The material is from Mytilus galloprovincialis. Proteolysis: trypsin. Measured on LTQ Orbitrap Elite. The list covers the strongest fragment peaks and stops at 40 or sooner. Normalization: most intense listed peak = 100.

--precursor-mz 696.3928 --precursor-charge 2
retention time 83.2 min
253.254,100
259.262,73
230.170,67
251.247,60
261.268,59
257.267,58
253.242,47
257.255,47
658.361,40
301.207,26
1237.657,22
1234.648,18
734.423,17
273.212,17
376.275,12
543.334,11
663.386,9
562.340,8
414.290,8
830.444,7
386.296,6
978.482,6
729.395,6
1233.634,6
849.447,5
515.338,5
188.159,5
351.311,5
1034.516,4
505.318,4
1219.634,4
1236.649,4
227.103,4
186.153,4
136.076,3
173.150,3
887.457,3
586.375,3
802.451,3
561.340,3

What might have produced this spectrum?
  (tmt)-ALEDATGEK(tmt) (confident, 99%)

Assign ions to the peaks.
whole tag 230.170, a1 273.212, b1 301.207, y1 376.275, a2 386.296, b2 414.290, y2 505.318, a3 515.338, b3 543.334, y3 562.340, b4 658.361, y4 663.386, b5 729.395, y5 734.423, a6 802.451, b6 830.444, y6 849.447, b7 887.457, y7 978.482